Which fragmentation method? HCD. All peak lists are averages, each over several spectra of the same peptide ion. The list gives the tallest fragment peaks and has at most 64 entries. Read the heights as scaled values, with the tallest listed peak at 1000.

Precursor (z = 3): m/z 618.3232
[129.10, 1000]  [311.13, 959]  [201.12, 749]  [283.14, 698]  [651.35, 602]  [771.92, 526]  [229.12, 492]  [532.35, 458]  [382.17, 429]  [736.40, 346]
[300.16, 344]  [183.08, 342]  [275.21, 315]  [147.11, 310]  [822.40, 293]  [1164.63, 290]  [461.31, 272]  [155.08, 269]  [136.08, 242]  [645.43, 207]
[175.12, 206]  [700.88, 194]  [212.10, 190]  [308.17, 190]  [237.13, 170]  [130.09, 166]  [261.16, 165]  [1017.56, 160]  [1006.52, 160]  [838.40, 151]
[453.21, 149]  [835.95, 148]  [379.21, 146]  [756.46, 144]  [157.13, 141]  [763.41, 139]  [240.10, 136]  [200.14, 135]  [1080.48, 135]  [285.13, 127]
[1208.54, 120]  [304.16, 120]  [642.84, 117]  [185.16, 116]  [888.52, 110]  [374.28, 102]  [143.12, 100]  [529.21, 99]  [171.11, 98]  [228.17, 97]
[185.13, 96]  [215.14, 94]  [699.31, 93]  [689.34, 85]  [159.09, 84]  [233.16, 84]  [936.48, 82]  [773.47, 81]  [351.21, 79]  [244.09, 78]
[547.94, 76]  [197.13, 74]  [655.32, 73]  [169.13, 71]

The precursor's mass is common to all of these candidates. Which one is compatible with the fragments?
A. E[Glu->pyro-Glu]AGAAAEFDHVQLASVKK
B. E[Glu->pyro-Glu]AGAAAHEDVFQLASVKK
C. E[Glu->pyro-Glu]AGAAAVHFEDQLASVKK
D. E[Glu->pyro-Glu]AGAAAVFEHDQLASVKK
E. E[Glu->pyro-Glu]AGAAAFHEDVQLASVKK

The answer is C.

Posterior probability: 99%
Fragment matches: y1 (147.11); y2 (275.21); y3 (374.28); y4 (461.31); y5 (532.35); y6 (645.43); y8 (888.52); y9 (1017.56); y10 (1164.63); y11²⁺ (651.35); y12²⁺ (700.88); y13²⁺ (736.40); y14²⁺ (771.92); y16²⁺ (835.95); b2 (183.08); b3 (240.10); b4 (311.13); b5 (382.17); b6 (453.21); b8 (689.34); b11 (1080.48); b12 (1208.54); y1-H2O (129.10); y1-NH3 (130.09); y7-NH3 (756.46); y11-NH3²⁺ (642.84); y14-NH3²⁺ (763.41); a2 (155.08); a3 (212.10); a4 (283.14); int(AV-CO) (143.12); int(LA-CO) (157.13); int(AV) (171.11); int(LA) (185.13); int(VK) (228.17); int(VH) (237.13); int(DQ) (244.09); int(HF) (285.13); int(AVH) (308.17); int(AAVH) (379.21); int(HFED) (529.21)